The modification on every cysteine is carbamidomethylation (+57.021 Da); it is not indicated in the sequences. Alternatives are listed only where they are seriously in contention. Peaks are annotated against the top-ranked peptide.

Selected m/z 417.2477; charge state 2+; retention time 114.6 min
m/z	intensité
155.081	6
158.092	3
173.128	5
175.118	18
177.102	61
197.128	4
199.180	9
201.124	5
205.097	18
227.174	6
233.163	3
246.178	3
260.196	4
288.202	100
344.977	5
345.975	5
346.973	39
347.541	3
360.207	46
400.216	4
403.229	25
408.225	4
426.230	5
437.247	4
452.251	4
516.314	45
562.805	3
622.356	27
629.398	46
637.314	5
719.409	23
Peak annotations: y1 +R 175.12, y2 +L 288.20, y3 +D 403.23, y4 +I 516.31, y5 +I 629.40, b2 +GF 205.10, y1-NH3 158.09, a2 177.10, II-CO internal 199.18, II internal 227.17
Leading candidate: GFIIDLR
Match confidence: 0.99
Precursor mass error: +0.2 ppm
Backbone bonds with an ion: 5 of 6
Source protein: Carboxyl-terminal protease (prc, O66985)
Species: Aquifex aeolicus
Neutral mass: 832.481 Da
Order not shown by the fragments: G1-F2

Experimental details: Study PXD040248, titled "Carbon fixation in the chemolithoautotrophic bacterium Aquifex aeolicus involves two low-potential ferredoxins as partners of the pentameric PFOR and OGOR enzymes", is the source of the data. The sample was taken from Aquifex aeolicus. For digestion, trypsin was used. The instrument was Q Exactive, and the fragmentation method was HCD.